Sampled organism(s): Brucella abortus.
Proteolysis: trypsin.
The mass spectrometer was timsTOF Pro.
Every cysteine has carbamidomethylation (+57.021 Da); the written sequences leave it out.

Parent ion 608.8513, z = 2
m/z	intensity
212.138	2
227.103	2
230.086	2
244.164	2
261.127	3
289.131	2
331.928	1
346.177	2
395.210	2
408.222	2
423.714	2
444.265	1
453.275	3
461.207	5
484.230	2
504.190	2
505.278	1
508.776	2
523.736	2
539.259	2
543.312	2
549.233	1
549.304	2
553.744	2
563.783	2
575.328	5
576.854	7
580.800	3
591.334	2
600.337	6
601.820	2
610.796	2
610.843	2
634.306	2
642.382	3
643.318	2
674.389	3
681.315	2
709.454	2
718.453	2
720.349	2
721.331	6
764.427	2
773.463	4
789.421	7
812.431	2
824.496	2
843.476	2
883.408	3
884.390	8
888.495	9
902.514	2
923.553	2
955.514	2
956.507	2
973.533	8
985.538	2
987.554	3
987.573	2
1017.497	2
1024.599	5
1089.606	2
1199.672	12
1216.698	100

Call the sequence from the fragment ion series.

With m/z 608.8513 and charge 2+, the precursor has a neutral mass of 1215.688 Da.

We read the y series from the C-terminus, starting from water plus a proton (19.018):
y2 244.164: +225.146 = a gap that fits K + P (order open)
y? 575.328: +331.164 = an open gap
y? 674.389: +99.061 = V
y? 773.463: +99.074 = V
y? 888.495: +115.032 = D
y? 987.554: +99.059 = V
Interval from the last y ion to the full peptide (MH+): 229.14 = a gap that fits K + T (order open)

b-ion ladder, read starting at the N-terminus, from a single proton (1.007):
b? 543.312: +542.305 = an open gap
b? 642.382: +99.070 = V
b? 789.421: +147.039 = M(+15.99)
b? 902.514: +113.093 = L/I
b? 973.533: +71.019 = A
From the last b ion to the whole peptide (MH+, less water): 225.15 = a gap that fits K + P (order open)

Together the steps give {229.14}VDVVM(ox)LA{225.146}, with each open stretch written as its mass. L is written for L/I.

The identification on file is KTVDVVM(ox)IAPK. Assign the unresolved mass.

229.14 Da is KT, whose residues add up to 229.143.
225.146 Da is PK, whose residues add up to 225.148.
The peptide's calculated mass is 1215.690 Da.

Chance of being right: 99%
Peak assignments: 212.14 b2-18, 244.16 y2, 346.18 internal-VVM(ox), 395.21 b7^2+, 461.21 internal-DVVM(ox), 543.31 b5, 575.33 y5, 576.85 parent-64^2+, 600.34 parent-17^2+, 642.38 b6, 674.39 y6, 773.46 y7, 789.42 b7, 888.50 y8, 902.51 b8, 923.55 y9-64, 955.51 b9-18, 956.51 b9-17, 973.53 b9, 987.55 y9, 1024.60 y10-64, 1216.70 parent